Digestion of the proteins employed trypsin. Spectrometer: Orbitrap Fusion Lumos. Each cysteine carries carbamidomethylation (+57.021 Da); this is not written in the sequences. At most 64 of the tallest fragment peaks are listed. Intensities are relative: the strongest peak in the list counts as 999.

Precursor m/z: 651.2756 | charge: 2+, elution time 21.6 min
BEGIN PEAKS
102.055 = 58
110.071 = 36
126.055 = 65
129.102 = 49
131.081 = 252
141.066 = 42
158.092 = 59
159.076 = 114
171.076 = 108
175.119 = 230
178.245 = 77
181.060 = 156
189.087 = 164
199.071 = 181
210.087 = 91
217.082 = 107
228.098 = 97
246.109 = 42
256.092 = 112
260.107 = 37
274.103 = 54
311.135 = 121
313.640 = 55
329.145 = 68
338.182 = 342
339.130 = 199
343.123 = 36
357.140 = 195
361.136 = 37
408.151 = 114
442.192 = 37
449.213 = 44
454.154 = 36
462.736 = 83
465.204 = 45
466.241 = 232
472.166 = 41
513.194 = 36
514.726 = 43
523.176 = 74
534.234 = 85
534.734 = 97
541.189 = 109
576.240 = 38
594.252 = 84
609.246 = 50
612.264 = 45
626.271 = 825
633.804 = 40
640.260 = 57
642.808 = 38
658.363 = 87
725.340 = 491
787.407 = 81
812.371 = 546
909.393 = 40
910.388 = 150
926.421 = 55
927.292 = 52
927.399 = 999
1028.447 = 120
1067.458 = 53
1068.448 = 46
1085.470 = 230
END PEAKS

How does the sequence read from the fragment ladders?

With a charge of 2+, the precursor at m/z 651.2756 amounts to 1300.537 Da as a neutral molecule.

y series, reading in from the C-terminus, initial value water plus a proton (19.018):
y1 175.119: +156.101 = R
y2 338.182: +163.063 = Y
y3 466.241: +128.059 = Q
y4 626.271: +160.030 = C(+57.02)
y5 725.340: +99.069 = V
y6 812.371: +87.031 = S
y7 927.399: +115.028 = tentatively D
y8 1028.447: +101.048 = T
y9 1085.470: +57.023 = G
Last y ion to MH+: 216.07 = a gap (could be D + T, or E + S, in either order)

b series, N-terminal residue first, counted from a proton (1.007):
b2 217.082: +216.075 = a gap (could be D + T, or E + S, in either order)
b3 274.103: +57.021 = G

Result: <gap 216.075>GT<gap 115.028>SVCQYR, incomplete where a mass is shown.

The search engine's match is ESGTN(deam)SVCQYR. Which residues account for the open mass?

ES weighs 216.075, for the gap of 216.075.
N(deam) weighs 115.027, for the gap of 115.028.
Whole peptide: calculated 1300.535 Da, measured 1300.537.

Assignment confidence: 0.99
Peak labels: 102.055 -> a(1), 131.081 -> int. GT-CO, 141.066 -> int. GT-H2O, 158.092 -> y(1)-NH3, 159.076 -> int. GT, 175.119 -> y(1), 189.087 -> a(2), 199.071 -> b(2)-H2O, 217.082 -> b(2), 246.109 -> a(3), 256.092 -> b(3)-H2O, 260.107 -> int. VC, 274.103 -> b(3), 338.182 -> y(2), 357.140 -> b(4)-H2O, 361.136 -> int. SGTN(deam), 449.213 -> y(3)-NH3, 466.241 -> y(3), 472.166 -> b(5)-H2O, 514.726 -> y(8)++, 534.234 -> y(9)-H2O++, 534.734 -> y(9)-H2O++ iso1, 609.246 -> y(4)-NH3, 626.271 -> y(4), 725.340 -> y(5), 812.371 -> y(6), 909.393 -> y(7)-H2O, 927.399 -> y(7), 1028.447 -> y(8), 1067.458 -> y(9)-H2O, 1068.448 -> y(9)-NH3, 1085.470 -> y(9)